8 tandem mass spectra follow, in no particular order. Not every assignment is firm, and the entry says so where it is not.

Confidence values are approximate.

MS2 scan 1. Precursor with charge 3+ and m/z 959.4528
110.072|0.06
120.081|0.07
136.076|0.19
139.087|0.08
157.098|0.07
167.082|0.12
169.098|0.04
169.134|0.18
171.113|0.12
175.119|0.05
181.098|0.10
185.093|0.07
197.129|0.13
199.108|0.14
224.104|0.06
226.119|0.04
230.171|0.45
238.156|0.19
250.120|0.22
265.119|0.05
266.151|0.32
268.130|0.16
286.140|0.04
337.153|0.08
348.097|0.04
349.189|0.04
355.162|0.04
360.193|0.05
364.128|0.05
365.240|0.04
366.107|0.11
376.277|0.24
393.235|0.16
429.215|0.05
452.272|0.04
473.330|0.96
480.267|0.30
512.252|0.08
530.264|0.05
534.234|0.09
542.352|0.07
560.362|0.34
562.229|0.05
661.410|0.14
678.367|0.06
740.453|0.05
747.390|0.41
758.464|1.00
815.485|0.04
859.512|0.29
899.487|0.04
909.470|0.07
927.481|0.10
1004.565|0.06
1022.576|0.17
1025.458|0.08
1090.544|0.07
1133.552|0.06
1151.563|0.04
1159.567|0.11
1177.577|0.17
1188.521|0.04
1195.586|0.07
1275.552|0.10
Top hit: [TMT6plex]-YSPTS[Phospho]PTYSPTS[Phospho]PVYTPTSPK[TMT6plex]
Probability: 70%
Other possibilities: [TMT6plex]-YSPTS[Phospho]PTYS[Phospho]PTSPVYTPTSPK[TMT6plex], probability 10%; [TMT6plex]-YSPTS[Phospho]PT[Phospho]YSPTSPVYTPTSPK[TMT6plex], probability 10%; [TMT6plex]-YSPTS[Phospho]PTYSPT[Phospho]SPVYTPTSPK[TMT6plex], probability 10%
Explained peaks (top candidate): imm Y (136.076) | SP-CO internal (157.098) | SP-H2O internal (167.082) | PV-CO internal (169.134) | PT-CO internal (171.113) | PT-H2O internal (181.098) | SP internal (185.093) | PV internal (197.129) | PT internal (199.108) | cleaved tag (230.171) | TY internal (265.119) | SPT-H2O internal (268.130) | SPT internal (286.140) | PTS[Phospho]-H2O internal (348.097) | PVY internal (360.193) | S[Phospho]PV internal (364.128) | a1 (365.240) | PTS[Phospho] internal (366.107) | y1 (376.277) | b1 (393.235) | a2 (452.272) | y2 (473.330) | b2 (480.267) | y3-H2O (542.352) | y3 (560.362) | PTS[Phospho]PV internal (562.229) | y4 (661.410) | b4 (678.367) | y5-H2O (740.453) | b5-H3PO4 (747.390) | y5 (758.464) | y6 (859.512) | y7-H2O (1004.565) | y7 (1022.576) | b7-H2O (1025.458) | b8-H2O (1188.521) | b9-H3PO4 (1195.586) | b9-H2O (1275.552)

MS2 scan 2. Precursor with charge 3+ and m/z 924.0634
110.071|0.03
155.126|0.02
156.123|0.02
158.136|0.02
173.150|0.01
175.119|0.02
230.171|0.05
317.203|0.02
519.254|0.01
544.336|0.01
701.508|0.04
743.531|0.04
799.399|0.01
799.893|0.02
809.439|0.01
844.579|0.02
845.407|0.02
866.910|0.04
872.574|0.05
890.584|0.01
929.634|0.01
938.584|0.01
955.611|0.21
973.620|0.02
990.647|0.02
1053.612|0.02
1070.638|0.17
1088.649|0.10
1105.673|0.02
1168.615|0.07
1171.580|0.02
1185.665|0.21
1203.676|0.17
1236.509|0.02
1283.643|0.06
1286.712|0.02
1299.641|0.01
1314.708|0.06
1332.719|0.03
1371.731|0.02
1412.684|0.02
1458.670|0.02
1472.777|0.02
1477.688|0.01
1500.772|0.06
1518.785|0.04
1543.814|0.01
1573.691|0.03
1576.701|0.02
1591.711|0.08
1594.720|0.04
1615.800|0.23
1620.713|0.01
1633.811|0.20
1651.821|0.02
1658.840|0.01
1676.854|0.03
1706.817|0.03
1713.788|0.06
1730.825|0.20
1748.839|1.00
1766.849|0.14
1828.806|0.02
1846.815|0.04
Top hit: [TMT6plex]-SPPASSAASADQHSQS[Phospho]GSSSDNTER
Probability: 20%
Other possibilities: [TMT6plex]-SPPASSAASADQHSQSGS[Phospho]SSDNTER, probability 20%; [TMT6plex]-SPPASSAASADQHSQSGSSS[Phospho]DNTER, probability 15%; [TMT6plex]-SPPASSAASADQHSQSGSS[Phospho]SDNTER, probability 15%
Explained peaks (top candidate): imm H (110.071) | y1 (175.119) | cleaved tag (230.171) | b1 (317.203) | y4 (519.254) | b7-H2O (809.439) | b11 (1171.580) | y12-H3PO4 (1236.509) | b12 (1299.641)

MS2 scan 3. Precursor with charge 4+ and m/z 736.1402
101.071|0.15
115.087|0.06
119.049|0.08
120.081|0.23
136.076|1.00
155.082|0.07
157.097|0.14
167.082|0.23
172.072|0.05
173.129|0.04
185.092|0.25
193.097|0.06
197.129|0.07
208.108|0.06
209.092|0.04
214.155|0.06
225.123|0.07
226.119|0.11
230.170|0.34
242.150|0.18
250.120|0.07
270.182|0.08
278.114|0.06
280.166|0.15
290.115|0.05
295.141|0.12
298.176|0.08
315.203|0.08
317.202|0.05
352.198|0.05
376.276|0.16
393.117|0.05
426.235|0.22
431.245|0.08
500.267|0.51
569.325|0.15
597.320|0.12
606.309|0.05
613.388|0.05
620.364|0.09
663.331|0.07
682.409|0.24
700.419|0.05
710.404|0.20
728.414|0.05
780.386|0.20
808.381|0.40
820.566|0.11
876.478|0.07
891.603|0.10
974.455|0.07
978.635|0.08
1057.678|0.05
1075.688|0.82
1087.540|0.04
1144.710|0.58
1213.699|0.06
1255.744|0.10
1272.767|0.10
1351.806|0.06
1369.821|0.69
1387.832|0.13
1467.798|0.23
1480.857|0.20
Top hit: [TMT6plex]-SNS[Phospho]PLPSIQLQPQS[Phospho]PSASK[TMT6plex]K[TMT6plex]
Probability: 95%
Explained peaks: imm Q (101.071) | PS-CO internal (157.097) | PS-H2O internal (167.082) | PS internal (185.092) | IQ-CO internal (214.155) | QP internal (226.119) | cleaved tag (230.170) | IQ internal (242.150) | LPS-H2O internal (280.166) | LPS internal (298.176) | b1 (317.202) | y1 (376.276) | PQS[Phospho] internal (393.117) | PSIQ internal (426.235) | b2 (431.245) | b3-H3PO4 (500.267) | b4-H3PO4 (597.320) | PSASK[TMT6plex] internal (700.419) | b5-H3PO4 (710.404) | a5 (780.386) | b5 (808.381) | y3 (820.566) | y4 (891.603) | b7-H2O (974.455) | y5 (978.635) | y6-H2O (1057.678) | y6 (1075.688) | b8-H2O (1087.540) | y7-H3PO4 (1144.710) | y8-H3PO4 (1272.767) | y9-H3PO4 (1369.821) | y9 (1467.798)

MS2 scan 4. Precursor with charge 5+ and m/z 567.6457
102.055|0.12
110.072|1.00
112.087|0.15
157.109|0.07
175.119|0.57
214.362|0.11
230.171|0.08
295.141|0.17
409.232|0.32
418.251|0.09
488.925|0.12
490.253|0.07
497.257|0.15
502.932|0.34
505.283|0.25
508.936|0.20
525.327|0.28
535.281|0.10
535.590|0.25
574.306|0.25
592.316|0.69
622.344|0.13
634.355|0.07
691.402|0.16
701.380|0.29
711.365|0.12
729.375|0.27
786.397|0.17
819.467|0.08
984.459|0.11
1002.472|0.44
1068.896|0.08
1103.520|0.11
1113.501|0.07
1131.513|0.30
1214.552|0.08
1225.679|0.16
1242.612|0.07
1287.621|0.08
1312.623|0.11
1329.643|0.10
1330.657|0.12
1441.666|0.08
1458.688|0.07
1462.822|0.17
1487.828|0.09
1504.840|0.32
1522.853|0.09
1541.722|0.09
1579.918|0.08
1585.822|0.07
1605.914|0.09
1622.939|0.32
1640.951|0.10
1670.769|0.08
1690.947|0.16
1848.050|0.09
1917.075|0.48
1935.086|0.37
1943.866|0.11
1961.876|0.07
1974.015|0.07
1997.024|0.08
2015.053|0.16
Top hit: [TMT6plex]-STSSHGTDEM[Oxidation]ESSSYRDRS[Phospho]PHR
Probability: 80%
Other possibilities: [TMT6plex]-STSSHGTDEM[Oxidation]ESS[Phospho]SYRDRSPHR, probability 10%; [TMT6plex]-STSSHGTDEM[Oxidation]ESSS[Phospho]YRDRSPHR, probability 5%
Explained peaks (top candidate): imm E (102.055) | imm H (110.072) | imm R-NH3 (112.087) | y1-H2O (157.109) | y1 (175.119) | cleaved tag (230.171) | y3 (409.232) | b2 (418.251) | b3 (505.283) | b4-H2O (574.306) | b4 (592.316) | y5-H3PO4 (634.355) | a5 (701.380) | b5-H2O (711.365) | b5 (729.375) | b6 (786.397) | b8-H2O (984.459) | b8 (1002.472) | a9 (1103.520) | b9-H2O (1113.501) | b9 (1131.513) | b10-CH4SO (1214.552) | y10-H3PO4 (1242.612) | y11-H3PO4 (1329.643) | y11-H3PO4 isotope (1330.657) | y12-H3PO4 (1458.688)

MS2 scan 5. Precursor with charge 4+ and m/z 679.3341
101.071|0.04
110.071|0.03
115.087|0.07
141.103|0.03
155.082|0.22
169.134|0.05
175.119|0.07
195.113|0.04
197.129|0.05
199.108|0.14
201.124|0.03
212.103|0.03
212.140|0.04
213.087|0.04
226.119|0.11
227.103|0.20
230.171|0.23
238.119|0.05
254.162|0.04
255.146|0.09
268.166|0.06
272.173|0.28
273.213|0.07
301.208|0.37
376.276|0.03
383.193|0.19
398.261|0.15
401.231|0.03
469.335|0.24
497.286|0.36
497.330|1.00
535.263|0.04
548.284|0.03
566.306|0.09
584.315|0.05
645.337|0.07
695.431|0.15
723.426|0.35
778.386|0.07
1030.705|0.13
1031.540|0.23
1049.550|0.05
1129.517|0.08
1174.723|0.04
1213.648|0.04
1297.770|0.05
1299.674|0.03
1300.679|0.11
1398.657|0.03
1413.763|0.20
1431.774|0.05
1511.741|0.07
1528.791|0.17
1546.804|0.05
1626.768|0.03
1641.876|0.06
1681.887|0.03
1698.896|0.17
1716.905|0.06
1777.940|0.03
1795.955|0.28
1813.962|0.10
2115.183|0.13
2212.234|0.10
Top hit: [TMT6plex]-APVPEPGLDLSLS[Phospho]PRPDS[Phospho]PQPR
Probability: 80%
Other possibilities: [TMT6plex]-APVPEPGLDLS[Phospho]LSPRPDS[Phospho]PQPR, probability 15%
Explained peaks (top candidate): imm Q (101.071) | PG internal (155.082) | PV-CO internal (169.134) | y1 (175.119) | PV internal (197.129) | PE-CO internal (199.108) | LS internal (201.124) | PD internal (213.087) | PQ internal (226.119) | PE internal (227.103) | cleaved tag (230.171) | y2-H2O (254.162) | y2-NH3 (255.146) | PGL internal (268.166) | y2 (272.173) | a1 (273.213) | b1 (301.208) | PGLD internal (383.193) | b2 (398.261) | a3 (469.335) | y4 (497.286) | b3 (497.330) | y5-H3PO4 (566.306) | a5 (695.431) | b5 (723.426) | y7-H3PO4 (778.386) | y9-H3PO4 (1031.540) | y9 (1129.517) | y12-H3PO4 (1398.657) | y13-H3PO4 (1511.741) | y14-H3PO4 (1626.768)

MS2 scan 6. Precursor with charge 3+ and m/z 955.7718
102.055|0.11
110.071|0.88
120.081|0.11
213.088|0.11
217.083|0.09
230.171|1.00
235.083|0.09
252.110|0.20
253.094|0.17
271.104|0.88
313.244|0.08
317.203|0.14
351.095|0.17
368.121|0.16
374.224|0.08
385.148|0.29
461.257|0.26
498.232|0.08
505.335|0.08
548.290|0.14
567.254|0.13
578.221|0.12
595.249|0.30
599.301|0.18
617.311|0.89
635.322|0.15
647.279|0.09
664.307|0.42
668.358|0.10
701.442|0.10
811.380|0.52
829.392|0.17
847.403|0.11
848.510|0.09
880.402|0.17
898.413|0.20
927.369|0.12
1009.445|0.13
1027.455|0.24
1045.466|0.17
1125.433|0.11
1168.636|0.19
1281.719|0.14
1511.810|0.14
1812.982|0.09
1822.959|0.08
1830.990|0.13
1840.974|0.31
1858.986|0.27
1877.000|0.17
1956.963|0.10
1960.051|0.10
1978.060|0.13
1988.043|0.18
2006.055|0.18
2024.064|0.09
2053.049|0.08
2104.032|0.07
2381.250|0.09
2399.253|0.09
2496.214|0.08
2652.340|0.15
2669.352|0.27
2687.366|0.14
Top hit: [TMT6plex]-SGSSS[Phospho]PDSEITELK[TMT6plex]FPS[Phospho]INHD
Probability: 95%
Explained peaks: imm E (102.055) | imm H (110.071) | imm F (120.081) | PD internal (213.088) | SE internal (217.083) | cleaved tag (230.171) | NH internal (252.110) | y2-H2O (253.094) | y2 (271.104) | b1 (317.203) | y3-NH3 (368.121) | b2 (374.224) | y3 (385.148) | b3 (461.257) | y4 (498.232) | K[TMT6plex]F internal (505.335) | b4 (548.290) | y5-H3PO4 (567.254) | b5-H3PO4 (617.311) | y6-H3PO4 (664.307) | TELK[TMT6plex] internal (701.442) | y7-H3PO4 (811.380) | b7-H3PO4 (829.392) | b7 (927.369) | b9-H3PO4 (1045.466) | b9-H2O (1125.433) | y8-H3PO4 (1168.636) | y9-H3PO4 (1281.719) | y11-H3PO4 (1511.810) | y14-H3PO4 (1840.974) | b14-H3PO4 (1858.986) | b14 (1956.963) | b15-H3PO4 (2006.055) | y16-H3PO4 (2053.049) | b15 (2104.032)

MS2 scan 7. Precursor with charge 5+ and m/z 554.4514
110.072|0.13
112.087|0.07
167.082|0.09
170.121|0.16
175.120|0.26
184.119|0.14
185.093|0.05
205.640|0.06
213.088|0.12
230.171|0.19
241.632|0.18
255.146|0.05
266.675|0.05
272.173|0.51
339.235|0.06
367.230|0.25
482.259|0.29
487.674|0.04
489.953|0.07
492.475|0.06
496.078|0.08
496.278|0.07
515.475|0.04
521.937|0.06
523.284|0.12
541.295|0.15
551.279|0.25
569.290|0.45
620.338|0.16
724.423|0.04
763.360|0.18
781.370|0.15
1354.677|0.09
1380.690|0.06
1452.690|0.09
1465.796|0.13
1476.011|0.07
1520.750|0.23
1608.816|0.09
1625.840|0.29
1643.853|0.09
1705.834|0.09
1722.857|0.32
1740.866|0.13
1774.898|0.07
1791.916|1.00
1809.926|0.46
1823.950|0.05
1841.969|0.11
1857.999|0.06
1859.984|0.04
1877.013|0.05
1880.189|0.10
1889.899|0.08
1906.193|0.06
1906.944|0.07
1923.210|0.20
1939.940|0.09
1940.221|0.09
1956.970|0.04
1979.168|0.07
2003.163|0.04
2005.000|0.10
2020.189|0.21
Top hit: [TMT6plex]-HDSPDPS[Phospho]PPRRPQHNSSGAS[Phospho]PR
Probability: 50%
Other possibilities: [TMT6plex]-HDSPDPSPPRRPQHNS[Phospho]SGAS[Phospho]PR, probability 10%; [TMT6plex]-HDSPDPS[Phospho]PPRRPQHNS[Phospho]SGASPR, probability 5%; [TMT6plex]-HDSPDPSPPRRPQHNSS[Phospho]GAS[Phospho]PR, probability 5%
Explained peaks (top candidate): imm H (110.072) | imm R-NH3 (112.087) | y1 (175.120) | b1^2+ (184.119) | cleaved tag (230.171) | b2^2+ (241.632) | y2-NH3 (255.146) | y2 (272.173) | a1 (339.235) | b1 (367.230) | b2 (482.259) | a3 (541.295) | b3-H2O (551.279) | b3 (569.290) | b5-H2O (763.360) | b5 (781.370) | y15-H3PO4 (1625.840) | y17-H3PO4 (1889.899)

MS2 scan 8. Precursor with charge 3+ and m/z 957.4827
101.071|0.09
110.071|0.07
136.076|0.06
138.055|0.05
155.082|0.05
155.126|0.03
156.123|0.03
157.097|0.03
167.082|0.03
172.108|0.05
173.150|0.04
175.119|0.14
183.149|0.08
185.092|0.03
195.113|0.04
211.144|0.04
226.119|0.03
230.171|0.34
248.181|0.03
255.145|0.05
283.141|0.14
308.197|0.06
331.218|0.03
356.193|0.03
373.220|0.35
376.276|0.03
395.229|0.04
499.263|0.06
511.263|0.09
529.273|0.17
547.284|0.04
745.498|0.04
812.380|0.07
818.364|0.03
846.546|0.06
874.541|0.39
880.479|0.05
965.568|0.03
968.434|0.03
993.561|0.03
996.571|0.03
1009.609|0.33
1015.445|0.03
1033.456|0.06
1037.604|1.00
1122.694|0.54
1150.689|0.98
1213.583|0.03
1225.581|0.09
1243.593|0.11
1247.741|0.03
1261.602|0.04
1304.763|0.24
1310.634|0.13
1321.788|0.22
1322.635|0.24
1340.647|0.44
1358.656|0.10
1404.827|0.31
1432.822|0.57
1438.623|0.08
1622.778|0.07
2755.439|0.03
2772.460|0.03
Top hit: [TMT6plex]-TGK[TMT6plex]EYIPGQPPLSQSSDSS[Phospho]PTR
Probability: 30%
Other possibilities: [TMT6plex]-TGK[TMT6plex]EYIPGQPPLSQS[Phospho]SDSSPTR, probability 30%; [TMT6plex]-TGK[TMT6plex]EYIPGQPPLSQSS[Phospho]DSSPTR, probability 20%; [TMT6plex]-TGK[TMT6plex]EYIPGQPPLS[Phospho]QSSDSSPTR, probability 5%
Explained peaks (top candidate): imm Q (101.071) | imm Y (136.076) | PG internal (155.082) | y1 (175.119) | IP-CO internal (183.149) | PP internal (195.113) | IP internal (211.144) | QP internal (226.119) | cleaved tag (230.171) | PGQ internal (283.141) | PPL internal (308.197) | b1 (331.218) | y3-NH3 (356.193) | y3 (373.220) | PPLS internal (395.229) | y5-H3PO4 (529.273) | b3 (745.498) | y8-H3PO4 (818.364) | a4 (846.546) | b4 (874.541) | a5 (1009.609) | y10-H3PO4 (1033.456) | b5 (1037.604) | a6 (1122.694) | b6 (1150.689) | y12-H3PO4 (1243.593) | b7 (1247.741) | y21-H2O^2+ (1261.602) | b8 (1304.763) | y13-H3PO4 (1340.647) | a9 (1404.827) | b9 (1432.822) | y13 (1438.623) | y16-H3PO4 (1622.778)

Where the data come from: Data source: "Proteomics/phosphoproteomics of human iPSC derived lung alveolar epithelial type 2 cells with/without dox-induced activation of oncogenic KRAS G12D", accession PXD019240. The material is from Homo sapiens. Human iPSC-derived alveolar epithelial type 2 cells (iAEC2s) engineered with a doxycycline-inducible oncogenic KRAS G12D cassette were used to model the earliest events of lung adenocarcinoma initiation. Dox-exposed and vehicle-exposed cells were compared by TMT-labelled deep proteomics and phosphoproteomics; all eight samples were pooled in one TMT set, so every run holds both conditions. The digest was prepared with trypsin. The instrument used was Q Exactive HF-X. The software merged each recognised isotope cluster into one peak at charge 1.